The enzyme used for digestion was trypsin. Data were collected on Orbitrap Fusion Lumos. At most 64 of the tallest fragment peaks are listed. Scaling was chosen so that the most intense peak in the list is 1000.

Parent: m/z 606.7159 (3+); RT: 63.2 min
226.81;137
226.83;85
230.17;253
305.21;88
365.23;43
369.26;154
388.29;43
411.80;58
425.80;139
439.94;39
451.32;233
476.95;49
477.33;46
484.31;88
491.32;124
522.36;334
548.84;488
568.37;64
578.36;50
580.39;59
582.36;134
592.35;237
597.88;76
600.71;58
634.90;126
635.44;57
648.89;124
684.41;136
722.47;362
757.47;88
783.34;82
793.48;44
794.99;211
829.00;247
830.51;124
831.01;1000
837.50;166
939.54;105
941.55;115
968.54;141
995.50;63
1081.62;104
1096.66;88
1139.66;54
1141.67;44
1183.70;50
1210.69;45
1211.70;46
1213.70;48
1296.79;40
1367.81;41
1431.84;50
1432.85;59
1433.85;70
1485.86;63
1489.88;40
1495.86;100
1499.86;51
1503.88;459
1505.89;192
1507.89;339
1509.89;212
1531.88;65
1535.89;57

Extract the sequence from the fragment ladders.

For precursor m/z 606.7159 and charge 3+: neutral mass 1817.126 Da.

y ladder from the C-terminus, baseline water + proton = 19.018:
y1 451.32: +432.30 = K(+304.21)
y2 522.36: +71.04 = A
y3 635.44: +113.08 = L/I
y4 722.47: +87.03 = S
y5 837.50: +115.03 = D
y6 968.54: +131.04 = M
y7 1081.62: +113.08 = L/I
From the final y ion to the full peptide (MH+): 736.51 = K(+304.21) with the terminal +304.21

Here is the b series, read from the N-terminus and starting from a proton (1.007):
b 1096.66: +1095.65 = a stretch of undetermined residues
b 1183.70: +87.04 = S
b 1296.79: +113.09 = L/I
b 1367.81: +71.02 = A
Between the last b ion and the whole peptide (MH+ - H2O): 432.31 = K(+304.21)

Peptide match (tmtpro)-K(tmtpro)LMDSIAK(tmtpro); calc. mass 1817.127 Da. The mass differences alone cannot distinguish L from I.

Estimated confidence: 99%
Assigned peaks: y1 +K(tmtpro) 451.32, y2 +A 522.36, y3 +I 635.44, y4 +S 722.47, y5 +D 837.50, y6 +M 968.54, y7 +L 1081.62, b1++ +(tmtpro)-K(tmtpro) 369.26, b2++ +L 425.80, b3++ +M 491.32, b4 +D 1096.66, b4++ 548.84, b5 +S 1183.70, b5++ 592.35, b6 +I 1296.79, b6++ 648.89, b7 +A 1367.81, b7++ 684.41, prec-H2O+++ 600.71, tag ion 305.21